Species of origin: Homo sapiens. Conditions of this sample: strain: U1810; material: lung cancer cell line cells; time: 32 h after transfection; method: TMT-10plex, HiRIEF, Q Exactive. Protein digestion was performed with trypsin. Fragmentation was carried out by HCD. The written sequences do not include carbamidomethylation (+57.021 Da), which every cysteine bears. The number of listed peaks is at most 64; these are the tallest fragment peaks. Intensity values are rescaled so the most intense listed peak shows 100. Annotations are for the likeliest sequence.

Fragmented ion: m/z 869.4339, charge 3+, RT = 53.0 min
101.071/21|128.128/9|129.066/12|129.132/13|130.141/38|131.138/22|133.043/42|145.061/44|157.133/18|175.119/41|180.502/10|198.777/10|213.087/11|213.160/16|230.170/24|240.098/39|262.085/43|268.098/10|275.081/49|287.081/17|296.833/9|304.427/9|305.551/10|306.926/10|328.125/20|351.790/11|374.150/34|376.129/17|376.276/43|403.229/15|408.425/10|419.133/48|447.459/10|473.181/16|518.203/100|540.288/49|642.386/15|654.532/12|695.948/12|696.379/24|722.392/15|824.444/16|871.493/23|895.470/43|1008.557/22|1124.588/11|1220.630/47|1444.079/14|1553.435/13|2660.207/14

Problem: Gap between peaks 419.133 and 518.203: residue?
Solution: gap=99.070; residue=valine (V); residue mass=99.068

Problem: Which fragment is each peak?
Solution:
y1 +R: 175.12
y3 +LD: 403.23
y4 +H: 540.29
y6 +GV: 696.38
y8 +AQ: 895.47
y9 +I: 1008.56
y11 +PD: 1220.63
b1 +(carb)-T: 145.06
b3 +CN: 419.13
b4 +V: 518.20
b2-H2O: 287.08
int(CNV): 374.15
imm(Q): 101.07
imm(C(cam)): 133.04

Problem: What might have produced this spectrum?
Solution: (carb)-TCNVLVALEQQSPDIAQGVHLDR (0.99)